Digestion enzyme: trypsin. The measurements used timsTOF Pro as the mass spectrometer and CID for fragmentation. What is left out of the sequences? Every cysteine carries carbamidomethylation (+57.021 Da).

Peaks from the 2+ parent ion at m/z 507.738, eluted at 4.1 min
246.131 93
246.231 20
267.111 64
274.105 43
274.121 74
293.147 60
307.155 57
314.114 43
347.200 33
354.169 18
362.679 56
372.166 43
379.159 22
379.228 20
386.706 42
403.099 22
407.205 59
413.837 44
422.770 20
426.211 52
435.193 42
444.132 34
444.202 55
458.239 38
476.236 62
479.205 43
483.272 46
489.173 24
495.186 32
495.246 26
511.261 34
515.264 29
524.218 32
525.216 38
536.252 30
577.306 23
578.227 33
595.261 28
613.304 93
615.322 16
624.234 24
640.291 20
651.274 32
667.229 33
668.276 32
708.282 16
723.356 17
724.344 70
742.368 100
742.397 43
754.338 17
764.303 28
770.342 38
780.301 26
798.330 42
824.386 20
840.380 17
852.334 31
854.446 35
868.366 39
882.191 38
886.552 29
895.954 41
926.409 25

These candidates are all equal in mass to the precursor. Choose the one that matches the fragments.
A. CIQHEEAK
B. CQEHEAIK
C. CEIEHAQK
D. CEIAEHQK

Choose A, CIQHEEAK.

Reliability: very strong, 98%
Fragment matches: 246.131 = a2, 274.121 = b2, 307.155 = y5++, 476.236 = y4, 613.304 = y5, 640.291 = a5, 668.276 = b5, 723.356 = y6-H2O, 780.301 = b6-NH3, 854.446 = y7, 868.366 = b7